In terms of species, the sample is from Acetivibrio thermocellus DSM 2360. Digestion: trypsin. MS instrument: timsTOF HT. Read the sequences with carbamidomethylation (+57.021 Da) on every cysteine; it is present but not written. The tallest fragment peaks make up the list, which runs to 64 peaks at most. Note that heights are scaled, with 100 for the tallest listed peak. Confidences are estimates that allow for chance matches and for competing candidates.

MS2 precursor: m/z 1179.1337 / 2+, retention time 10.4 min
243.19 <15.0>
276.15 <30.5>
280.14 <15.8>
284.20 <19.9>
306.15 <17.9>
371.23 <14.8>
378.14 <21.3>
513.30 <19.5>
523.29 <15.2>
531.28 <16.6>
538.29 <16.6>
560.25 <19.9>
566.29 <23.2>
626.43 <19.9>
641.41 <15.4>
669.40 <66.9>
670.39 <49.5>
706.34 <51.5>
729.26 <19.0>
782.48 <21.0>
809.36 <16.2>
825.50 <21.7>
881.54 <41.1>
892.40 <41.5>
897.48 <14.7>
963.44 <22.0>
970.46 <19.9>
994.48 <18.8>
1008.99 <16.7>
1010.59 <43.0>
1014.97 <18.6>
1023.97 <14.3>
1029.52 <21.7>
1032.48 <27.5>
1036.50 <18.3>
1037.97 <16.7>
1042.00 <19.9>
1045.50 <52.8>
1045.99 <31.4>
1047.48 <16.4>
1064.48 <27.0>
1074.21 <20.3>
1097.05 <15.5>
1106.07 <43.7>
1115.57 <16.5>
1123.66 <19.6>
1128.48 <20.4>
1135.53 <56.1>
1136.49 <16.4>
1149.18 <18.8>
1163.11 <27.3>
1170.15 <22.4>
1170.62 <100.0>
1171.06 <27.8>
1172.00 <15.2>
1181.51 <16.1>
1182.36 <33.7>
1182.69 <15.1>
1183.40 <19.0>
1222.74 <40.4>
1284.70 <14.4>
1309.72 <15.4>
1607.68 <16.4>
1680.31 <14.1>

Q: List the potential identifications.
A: {"LKEQGIIVELVATAADNTTNEK": 0.99}

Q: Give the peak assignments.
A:
276.15: y_2+
284.20: internal GII
371.23: b_3+
538.29: b_5-H2O+
669.40: b_6+
706.34: y_6+
782.48: b_7+
881.54: b_8+
892.40: y_8+
963.44: y_9+
1010.59: b_9+
1047.48: y_10-NH3+
1064.48: y_10+
1106.07: b_21++
1123.66: b_10+
1135.53: y_11+
1170.15: prec-H2O++
1170.62: prec-NH3++
1222.74: b_11+

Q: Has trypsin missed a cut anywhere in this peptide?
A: The peptide has 1, after K2.

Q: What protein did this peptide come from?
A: Lipoprotein (Cthe_1555, A3DFQ2), residues 76 to 97.

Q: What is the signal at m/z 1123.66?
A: Peak m/z 1123.66 -> b_10+: the first 10 residues (LKEQGIIVEL), charge 1+.

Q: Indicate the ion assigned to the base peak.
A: m/z 1170.62 is prec-NH3++: the whole peptide after loss of ammonia.